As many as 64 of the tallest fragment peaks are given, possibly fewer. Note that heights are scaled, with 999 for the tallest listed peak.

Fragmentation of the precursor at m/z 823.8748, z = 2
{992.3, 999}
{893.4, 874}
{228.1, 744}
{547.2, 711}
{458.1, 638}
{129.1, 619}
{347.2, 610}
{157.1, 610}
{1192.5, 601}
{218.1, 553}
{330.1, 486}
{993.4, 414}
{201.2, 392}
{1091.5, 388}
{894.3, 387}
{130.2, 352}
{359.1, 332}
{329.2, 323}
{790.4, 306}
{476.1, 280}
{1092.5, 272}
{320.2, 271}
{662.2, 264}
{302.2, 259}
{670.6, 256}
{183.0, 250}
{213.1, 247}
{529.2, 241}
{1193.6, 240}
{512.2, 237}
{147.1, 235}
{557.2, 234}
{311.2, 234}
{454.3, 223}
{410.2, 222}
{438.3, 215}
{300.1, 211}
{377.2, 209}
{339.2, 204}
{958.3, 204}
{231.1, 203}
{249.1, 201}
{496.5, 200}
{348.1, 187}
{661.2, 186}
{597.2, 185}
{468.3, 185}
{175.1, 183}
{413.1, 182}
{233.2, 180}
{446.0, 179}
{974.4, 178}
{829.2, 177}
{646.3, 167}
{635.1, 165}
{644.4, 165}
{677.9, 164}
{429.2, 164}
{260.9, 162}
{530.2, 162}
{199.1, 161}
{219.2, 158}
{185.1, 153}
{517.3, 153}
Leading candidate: VGAFT[Phospho]VVCKDAEEAK
Reliability: 0.90
Theoretical neutral mass: 1645.7423 Da
Intensity explained: 49%
Protein match: Aspartate aminotransferase, mitochondrial (Got2, P05202)
Labelled peaks: 129.1 -> a2; 147.1 -> y1; 157.1 -> b2; 218.1 -> y2; 228.1 -> b3; 330.1 -> y3-NH3; 347.2 -> y3; 458.1 -> b5-H3PO4; 476.1 -> y4; 547.2 -> y5; 644.4 -> y6-H2O; 662.2 -> y6; 790.4 -> y7; 893.4 -> y8; 894.3 -> y8 isotope; 992.3 -> y9; 993.4 -> y9 isotope; 1091.5 -> y10; 1092.5 -> y10 isotope

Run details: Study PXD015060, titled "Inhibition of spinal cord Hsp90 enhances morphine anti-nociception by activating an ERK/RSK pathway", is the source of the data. Sample from Mus musculus. Sample details: material: spinal cord lysate; extract: SDS-PAGE gel slice, in-gel trypsin digest. Mass spectrometer: Orbitrap Fusion Lumos. Fragments were measured at unit resolution, so match them within 0.5 m/z.